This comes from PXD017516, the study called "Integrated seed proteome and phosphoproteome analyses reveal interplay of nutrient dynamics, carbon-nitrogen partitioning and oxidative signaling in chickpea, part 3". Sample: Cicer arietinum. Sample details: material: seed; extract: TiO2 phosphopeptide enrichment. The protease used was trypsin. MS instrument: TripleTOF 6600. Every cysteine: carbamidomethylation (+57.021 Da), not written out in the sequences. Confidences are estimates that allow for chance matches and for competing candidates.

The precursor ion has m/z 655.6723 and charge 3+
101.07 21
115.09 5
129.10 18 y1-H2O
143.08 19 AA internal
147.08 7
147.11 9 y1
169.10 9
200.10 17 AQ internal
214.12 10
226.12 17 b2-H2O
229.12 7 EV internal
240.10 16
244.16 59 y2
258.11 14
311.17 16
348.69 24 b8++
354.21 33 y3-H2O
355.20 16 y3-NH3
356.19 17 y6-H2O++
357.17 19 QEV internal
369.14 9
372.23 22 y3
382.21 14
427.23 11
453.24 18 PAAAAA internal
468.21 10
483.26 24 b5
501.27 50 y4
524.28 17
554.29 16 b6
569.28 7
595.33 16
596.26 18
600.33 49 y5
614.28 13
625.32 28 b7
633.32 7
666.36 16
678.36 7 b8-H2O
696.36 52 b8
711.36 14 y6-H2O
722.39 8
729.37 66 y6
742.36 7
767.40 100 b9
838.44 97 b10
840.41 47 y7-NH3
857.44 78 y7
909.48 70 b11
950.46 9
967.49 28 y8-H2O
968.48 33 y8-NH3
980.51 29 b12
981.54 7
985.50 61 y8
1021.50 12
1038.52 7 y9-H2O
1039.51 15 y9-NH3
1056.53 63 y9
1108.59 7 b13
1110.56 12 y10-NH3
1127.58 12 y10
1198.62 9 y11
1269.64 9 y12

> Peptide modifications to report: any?
None.

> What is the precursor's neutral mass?
From (m/z − 1.00728) × 3 we get 1963.995 Da.

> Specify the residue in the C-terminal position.
Lysine (K)

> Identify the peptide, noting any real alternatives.
DKPAAAAAAAAAQQEVEQPK, probability 0.99

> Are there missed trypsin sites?
There are none.